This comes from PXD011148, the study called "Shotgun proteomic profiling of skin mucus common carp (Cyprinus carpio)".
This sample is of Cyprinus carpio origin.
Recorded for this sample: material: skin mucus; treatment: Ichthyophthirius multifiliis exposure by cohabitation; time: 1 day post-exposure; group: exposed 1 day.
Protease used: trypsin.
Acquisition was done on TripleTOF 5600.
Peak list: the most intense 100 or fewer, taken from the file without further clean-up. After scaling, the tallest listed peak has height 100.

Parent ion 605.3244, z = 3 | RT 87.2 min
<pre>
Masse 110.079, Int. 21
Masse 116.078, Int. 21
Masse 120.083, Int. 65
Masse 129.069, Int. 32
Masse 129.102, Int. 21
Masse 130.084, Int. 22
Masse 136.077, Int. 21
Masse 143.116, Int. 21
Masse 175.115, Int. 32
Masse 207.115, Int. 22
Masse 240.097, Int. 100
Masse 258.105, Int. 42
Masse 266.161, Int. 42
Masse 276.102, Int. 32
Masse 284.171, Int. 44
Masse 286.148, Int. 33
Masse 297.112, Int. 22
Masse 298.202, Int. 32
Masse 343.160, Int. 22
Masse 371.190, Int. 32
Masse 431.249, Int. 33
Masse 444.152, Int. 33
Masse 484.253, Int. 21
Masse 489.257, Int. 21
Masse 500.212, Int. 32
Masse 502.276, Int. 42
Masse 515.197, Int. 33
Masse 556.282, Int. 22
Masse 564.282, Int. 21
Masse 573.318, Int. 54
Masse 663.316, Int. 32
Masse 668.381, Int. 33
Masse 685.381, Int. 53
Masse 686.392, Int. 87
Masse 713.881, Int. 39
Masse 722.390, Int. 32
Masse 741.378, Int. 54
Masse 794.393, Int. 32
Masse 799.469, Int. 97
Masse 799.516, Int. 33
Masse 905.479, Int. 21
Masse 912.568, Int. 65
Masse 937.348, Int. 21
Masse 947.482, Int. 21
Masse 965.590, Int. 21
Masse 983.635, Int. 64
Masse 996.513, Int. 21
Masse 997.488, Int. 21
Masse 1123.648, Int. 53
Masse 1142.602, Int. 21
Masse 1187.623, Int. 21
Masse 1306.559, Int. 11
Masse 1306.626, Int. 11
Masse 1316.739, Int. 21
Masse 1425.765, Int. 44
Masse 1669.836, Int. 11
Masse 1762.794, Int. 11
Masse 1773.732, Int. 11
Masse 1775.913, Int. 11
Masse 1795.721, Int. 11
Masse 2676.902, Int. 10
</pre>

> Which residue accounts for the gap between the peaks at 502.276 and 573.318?
The observed gap, 71.042, agrees with the residue mass of alanine (A), 71.037.

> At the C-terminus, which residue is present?
K (lysine).

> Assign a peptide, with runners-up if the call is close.
[Acetyl]-SQIQQGM[Oxidation]ALLIAAFHK 0.99

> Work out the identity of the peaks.
120.083	immonium F
129.102	y1-H2O
130.084	y1-NH3
240.097	b2-H2O
258.105	b2
266.161	y2-H2O
276.102	GM[Oxidation]A internal
284.171	y2
371.190	b3
502.276	y4
556.282	y5-NH3
573.318	y5
686.392	y6
713.881	y13-NH3^2
722.390	y13^2
799.469	y7
912.568	y8
997.488	b9-H2O

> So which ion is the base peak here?
m/z 240.097 corresponds to b2-H2O, i.e. the first 2 residues (SQ), charge 1+ after loss of water.

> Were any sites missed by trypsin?
None present.

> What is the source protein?
Protein S100 (A0A8C1R6Y5), residues 2 to 17; it is shared, with other genes numbering 2.